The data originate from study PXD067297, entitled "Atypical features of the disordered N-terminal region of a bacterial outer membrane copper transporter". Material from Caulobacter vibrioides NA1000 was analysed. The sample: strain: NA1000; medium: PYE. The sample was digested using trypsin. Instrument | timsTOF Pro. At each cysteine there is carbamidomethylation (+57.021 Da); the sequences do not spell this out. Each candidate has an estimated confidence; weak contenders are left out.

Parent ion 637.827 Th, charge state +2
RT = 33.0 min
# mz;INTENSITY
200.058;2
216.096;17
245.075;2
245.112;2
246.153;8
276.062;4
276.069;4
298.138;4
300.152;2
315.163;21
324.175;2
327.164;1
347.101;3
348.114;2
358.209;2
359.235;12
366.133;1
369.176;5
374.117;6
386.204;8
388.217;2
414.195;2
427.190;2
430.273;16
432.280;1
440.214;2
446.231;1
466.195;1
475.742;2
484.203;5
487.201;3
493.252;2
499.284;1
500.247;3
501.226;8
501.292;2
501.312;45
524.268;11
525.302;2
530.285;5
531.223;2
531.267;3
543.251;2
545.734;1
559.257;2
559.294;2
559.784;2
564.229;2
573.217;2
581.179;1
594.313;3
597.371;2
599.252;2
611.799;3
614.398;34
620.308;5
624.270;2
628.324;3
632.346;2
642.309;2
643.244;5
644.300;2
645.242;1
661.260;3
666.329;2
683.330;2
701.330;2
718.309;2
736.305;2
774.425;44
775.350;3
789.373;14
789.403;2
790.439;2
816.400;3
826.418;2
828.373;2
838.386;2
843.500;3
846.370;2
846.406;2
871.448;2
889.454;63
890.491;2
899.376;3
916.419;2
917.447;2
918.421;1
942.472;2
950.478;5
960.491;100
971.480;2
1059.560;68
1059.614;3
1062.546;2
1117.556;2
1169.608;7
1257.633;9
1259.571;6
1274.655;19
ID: SQVADCIAAIAR, very strong
Mods: only the fixed ones | Molecular formula: C52H91N17O18S | Cleavages seen: 10 of 11 | Source protein: Phosphate-specific transport system accessory protein PhoU homolog (phoU, B8GYG5) | Order not fixed by the main ion series: A11-R12
Ions assigned: 960.491 [y9]; 1059.560 [y10]; 889.454 [y8]; 501.312 [y5]; 774.425 [y7]; 614.398 [y6]; 315.163 [b3]; 1274.655 [p]; 216.096 [b2]; 430.273 [y4]; 359.235 [y3]; 501.226 [b5]; 386.204 [b4]; 246.153 [y2]; 1169.608 [y11-H2O]; 369.176 [b4-NH3]; 530.285 [y10++]; 484.203 [b5-NH3]; 643.244 [b6-H2O]; 276.062 [int(DC)]; 298.138 [b3-NH3]; 899.376 [b9-NH3]; 347.101 [int(ADC)]; 661.260 [b6]; 594.313 [y11++]; 358.209 [a4]; 871.448 [y8-H2O]; 916.419 [b9]; 414.195 [int(QVAD)]; 942.472 [y9-H2O]; 597.371 [y6-NH3]